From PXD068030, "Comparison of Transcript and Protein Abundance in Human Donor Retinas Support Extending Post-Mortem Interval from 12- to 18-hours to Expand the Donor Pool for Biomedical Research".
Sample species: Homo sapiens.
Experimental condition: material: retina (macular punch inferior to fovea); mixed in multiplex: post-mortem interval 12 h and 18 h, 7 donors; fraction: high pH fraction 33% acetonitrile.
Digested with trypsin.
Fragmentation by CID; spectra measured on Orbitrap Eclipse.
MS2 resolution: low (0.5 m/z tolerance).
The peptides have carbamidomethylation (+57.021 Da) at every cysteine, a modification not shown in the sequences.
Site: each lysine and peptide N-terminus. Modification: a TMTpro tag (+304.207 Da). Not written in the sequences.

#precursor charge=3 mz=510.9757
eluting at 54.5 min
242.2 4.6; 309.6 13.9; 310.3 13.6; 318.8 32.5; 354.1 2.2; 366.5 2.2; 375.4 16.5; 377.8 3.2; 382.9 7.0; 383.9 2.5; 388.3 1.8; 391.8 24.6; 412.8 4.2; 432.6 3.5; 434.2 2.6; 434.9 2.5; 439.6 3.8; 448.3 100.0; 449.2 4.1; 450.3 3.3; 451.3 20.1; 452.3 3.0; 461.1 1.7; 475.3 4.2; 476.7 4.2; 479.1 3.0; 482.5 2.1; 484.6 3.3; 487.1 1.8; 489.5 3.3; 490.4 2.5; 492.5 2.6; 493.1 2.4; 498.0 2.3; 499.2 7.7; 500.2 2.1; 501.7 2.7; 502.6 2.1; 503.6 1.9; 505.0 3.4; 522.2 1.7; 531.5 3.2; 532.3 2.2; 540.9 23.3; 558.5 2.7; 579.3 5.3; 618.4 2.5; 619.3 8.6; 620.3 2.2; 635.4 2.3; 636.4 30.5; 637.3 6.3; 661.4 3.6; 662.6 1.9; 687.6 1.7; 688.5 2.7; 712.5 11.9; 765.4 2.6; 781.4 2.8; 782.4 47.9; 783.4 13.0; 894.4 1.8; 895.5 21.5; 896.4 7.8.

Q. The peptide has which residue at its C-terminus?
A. That is lysine (K).

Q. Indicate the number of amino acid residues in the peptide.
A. It contains 9 residues.

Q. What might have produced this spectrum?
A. SLYNLGGAK
How sure: 98%

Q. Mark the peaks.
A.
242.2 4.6 [?]; 309.6 13.9 [?]; 310.3 13.6 [?]; 318.8 32.5 [y4 2+]; 354.1 2.2 [?]; 366.5 2.2 [?]; 375.4 16.5 [y5 2+]; 377.8 3.2 [?]; 382.9 7.0 [?]; 383.9 2.5 [?]; 388.3 1.8 [?]; 391.8 24.6 [b4 2+]; 412.8 4.2 [?]; 432.6 3.5 [?]; 434.2 2.6 [?]; 434.9 2.5 [?]; 439.6 3.8 [?]; 448.3 100.0 [b5 2+]; 449.2 4.1 [?]; 450.3 3.3 [?]; 451.3 20.1 [y1]; 452.3 3.0 [y1 isotope]; 461.1 1.7 [?]; 475.3 4.2 [?]; 476.7 4.2 [b6 2+]; 479.1 3.0 [?]; 482.5 2.1 [?]; 484.6 3.3 [?]; 487.1 1.8 [?]; 489.5 3.3 [?]; 490.4 2.5 [?]; 492.5 2.6 [?]; 493.1 2.4 [?]; 498.0 2.3 [?]; 499.2 7.7 [?]; 500.2 2.1 [?]; 501.7 2.7 [?]; 502.6 2.1 [?]; 503.6 1.9 [?]; 505.0 3.4 [?]; 522.2 1.7 [?]; 531.5 3.2 [?]; 532.3 2.2 [?]; 540.9 23.3 [b8 2+]; 558.5 2.7 [?]; 579.3 5.3 [y3]; 618.4 2.5 [?]; 619.3 8.6 [y4-NH3]; 620.3 2.2 [y4-NH3 isotope]; 635.4 2.3 [?]; 636.4 30.5 [y4]; 637.3 6.3 [y4 isotope]; 661.4 3.6 [?]; 662.6 1.9 [?]; 687.6 1.7 [?]; 688.5 2.7 [?]; 712.5 11.9 [?]; 765.4 2.6 [?]; 781.4 2.8 [?]; 782.4 47.9 [b4]; 783.4 13.0 [b4 isotope]; 894.4 1.8 [?]; 895.5 21.5 [b5]; 896.4 7.8 [b5 isotope].

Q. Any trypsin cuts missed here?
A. None.

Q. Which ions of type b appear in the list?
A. b4, b5, b6 and b8.